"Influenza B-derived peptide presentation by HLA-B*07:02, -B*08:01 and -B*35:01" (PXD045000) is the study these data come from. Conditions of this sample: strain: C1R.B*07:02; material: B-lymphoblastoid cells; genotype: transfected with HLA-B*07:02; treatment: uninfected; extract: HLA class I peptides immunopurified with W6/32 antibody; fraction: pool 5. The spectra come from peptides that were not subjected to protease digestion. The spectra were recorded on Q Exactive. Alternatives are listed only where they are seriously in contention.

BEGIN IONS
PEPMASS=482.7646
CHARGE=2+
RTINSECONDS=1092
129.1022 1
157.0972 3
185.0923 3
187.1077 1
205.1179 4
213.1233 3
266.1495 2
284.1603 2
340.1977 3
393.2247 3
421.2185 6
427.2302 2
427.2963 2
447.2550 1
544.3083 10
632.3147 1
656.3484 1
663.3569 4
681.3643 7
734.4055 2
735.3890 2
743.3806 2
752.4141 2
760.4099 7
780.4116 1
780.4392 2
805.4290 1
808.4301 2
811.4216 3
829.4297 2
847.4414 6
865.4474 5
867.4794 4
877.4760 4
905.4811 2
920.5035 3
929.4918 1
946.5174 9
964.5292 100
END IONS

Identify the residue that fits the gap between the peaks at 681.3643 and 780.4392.
The match is valine (V): gap 99.0749, residue mass 99.0684.

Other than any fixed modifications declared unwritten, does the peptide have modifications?
No modifications to list.

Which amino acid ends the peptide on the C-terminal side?
Valine, i.e. V.

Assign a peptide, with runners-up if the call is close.
SPVHPNKSV
Confidence in the match: 99%

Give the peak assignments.
  157.10 a2+
  185.09 b2+
  187.11 y2-H2O+
  205.12 y2+
  266.15 b3-H2O+
  284.16 b3+
  340.20 int(PNK)
  393.22 a4+
  421.22 b4+
  427.23 int(PNKS)
  447.26 y4+
  544.31 y5+
  632.31 b6+
  663.36 y6-H2O+
  681.36 y6+
  743.38 b7-NH3+
  760.41 b7+
  780.44 y7+
  829.43 b8-H2O+
  847.44 b8+

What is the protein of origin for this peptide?
Kinesin-like protein KIF26B (KIF26B, Q2KJY2), residues 1524 to 1532.